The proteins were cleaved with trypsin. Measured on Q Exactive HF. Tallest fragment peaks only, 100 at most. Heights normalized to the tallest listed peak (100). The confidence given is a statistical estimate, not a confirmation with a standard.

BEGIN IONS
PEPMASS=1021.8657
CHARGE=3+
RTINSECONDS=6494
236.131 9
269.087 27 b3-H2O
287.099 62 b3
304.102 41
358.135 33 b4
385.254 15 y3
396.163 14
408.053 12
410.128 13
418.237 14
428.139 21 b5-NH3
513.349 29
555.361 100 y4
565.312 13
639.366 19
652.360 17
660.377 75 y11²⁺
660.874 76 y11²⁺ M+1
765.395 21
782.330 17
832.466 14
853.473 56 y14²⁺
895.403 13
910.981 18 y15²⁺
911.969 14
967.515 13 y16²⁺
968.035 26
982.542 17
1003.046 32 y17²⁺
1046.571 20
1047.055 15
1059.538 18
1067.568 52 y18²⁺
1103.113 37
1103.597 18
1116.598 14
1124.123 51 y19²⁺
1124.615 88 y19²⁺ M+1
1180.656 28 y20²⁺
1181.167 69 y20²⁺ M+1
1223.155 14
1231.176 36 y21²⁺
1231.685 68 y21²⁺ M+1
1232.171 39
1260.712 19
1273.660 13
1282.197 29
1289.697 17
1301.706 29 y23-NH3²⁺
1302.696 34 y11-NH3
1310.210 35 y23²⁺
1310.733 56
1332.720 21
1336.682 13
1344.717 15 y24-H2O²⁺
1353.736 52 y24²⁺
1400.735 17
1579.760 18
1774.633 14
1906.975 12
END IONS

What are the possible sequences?
#1 DGNASGTTLLEALDC(cam)ILPPTRPTDK(ac)PLR (prob. 99%)

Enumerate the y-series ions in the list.
y3, y4, y11, y14, y15, y16, y17, y18, y19, y20, y21, y23 and y24.

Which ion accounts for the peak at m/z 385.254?
The signal at m/z 385.254 corresponds to y3, namely the last 3 residues (PLR), charge 1+.

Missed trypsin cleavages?
There are none.

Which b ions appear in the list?
b3 and b4.